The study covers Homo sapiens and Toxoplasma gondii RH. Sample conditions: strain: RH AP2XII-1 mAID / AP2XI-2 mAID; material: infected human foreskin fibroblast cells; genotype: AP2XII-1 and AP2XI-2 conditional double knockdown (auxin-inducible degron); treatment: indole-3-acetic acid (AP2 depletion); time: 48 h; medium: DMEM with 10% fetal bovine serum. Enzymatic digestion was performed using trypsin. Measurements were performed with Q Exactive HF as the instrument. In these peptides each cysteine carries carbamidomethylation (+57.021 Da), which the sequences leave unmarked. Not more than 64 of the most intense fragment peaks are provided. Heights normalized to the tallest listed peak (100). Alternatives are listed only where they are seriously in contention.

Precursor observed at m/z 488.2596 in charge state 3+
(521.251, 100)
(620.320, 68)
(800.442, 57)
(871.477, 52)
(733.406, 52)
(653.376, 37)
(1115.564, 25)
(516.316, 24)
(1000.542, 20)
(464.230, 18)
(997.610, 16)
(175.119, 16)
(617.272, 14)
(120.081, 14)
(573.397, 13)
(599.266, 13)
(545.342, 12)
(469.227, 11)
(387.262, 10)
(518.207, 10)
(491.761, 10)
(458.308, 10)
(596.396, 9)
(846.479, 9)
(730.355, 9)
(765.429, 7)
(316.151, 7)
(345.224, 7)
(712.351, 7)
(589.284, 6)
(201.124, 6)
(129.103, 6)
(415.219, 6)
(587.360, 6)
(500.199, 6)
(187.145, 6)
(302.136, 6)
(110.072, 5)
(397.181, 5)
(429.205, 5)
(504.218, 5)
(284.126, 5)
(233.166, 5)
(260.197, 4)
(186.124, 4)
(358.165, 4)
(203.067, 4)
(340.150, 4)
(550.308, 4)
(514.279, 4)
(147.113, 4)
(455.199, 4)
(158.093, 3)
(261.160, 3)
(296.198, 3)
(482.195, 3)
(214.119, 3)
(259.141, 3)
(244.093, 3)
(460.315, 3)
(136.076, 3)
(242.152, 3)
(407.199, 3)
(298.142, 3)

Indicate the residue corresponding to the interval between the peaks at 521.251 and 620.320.
The gap equals 99.069 and corresponds to valine (V), which has a residue mass of 99.068.

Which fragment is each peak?
y1-NH3 = 158.093 | y1 = 175.119 | int(LS) = 201.124 | b2 = 203.067 | int(VGG) = 214.119 | y2-NH3 = 259.141 | int(SDV-H2O) = 284.126 | b3-H2O = 298.142 | int(SDV) = 302.136 | b3 = 316.151 | int(LSDV) = 415.219 | y4 = 464.230 | b5-H2O = 500.199 | y5-NH3 = 504.218 | b5 = 518.207 | y5 = 521.251 | a6 = 589.284 | b6-H2O = 599.266 | b6 = 617.272 | y6 = 620.320 | b7-H2O = 712.351 | b7 = 730.355 | y7 = 733.406 | y8 = 846.479

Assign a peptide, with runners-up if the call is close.
SDLSDVILVGGMTR (prob. 99%)